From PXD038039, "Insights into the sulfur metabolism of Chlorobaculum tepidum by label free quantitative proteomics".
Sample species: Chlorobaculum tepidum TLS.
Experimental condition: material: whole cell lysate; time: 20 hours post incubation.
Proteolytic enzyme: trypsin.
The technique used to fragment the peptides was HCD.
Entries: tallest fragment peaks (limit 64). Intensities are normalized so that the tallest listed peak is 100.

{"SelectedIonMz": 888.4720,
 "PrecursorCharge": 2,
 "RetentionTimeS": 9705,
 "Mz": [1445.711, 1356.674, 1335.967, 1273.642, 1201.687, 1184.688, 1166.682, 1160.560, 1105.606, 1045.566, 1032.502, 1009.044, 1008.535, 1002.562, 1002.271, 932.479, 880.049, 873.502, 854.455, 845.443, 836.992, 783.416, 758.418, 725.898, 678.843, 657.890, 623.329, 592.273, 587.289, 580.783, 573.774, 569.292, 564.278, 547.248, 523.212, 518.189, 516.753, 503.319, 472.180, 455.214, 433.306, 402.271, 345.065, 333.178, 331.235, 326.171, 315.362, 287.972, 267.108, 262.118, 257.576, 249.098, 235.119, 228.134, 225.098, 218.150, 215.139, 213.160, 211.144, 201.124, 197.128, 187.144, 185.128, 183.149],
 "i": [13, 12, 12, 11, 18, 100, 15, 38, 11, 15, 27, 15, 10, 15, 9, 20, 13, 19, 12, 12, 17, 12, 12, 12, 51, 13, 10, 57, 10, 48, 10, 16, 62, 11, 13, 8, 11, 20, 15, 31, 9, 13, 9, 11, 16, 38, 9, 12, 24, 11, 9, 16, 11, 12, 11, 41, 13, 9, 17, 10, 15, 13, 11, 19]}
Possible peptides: {"PLDEHPTIEQLTALAK": 0.90}
Chemical formula: C79H130N20O26; Explained intensity: 67%; Backbone bonds with an ion: 11 of 15; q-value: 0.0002; Stretches of unproven order: P1-L2, P6-I8, A15-K16
Ions assigned: a_2 = 183.149, internal-AL = 185.128, internal-TI-28 = 187.144, internal-TI-18 = 197.128, y_2-17 = 201.124, b_2 = 211.144, internal-TI = 215.139, y_2 = 218.150, internal-HP = 235.119, internal-EH-18 = 249.098, internal-EH = 267.108, b_3 = 326.171, y_3 = 331.235, y_4 = 402.271, b_4 = 455.214, y_5 = 503.319, b_9(2+) = 516.753, a_5 = 564.278, internal-PTIEQ = 569.292, b_10(2+) = 580.783, b_5 = 592.273, b_12-18(2+) = 678.843, y_13(2+) = 725.898, y_14(2+) = 783.416, y_8 = 873.502, b_9 = 1032.502, b_10 = 1160.560, y_11-18 = 1166.682, y_11 = 1184.688, b_11 = 1273.642, b_12-18 = 1356.674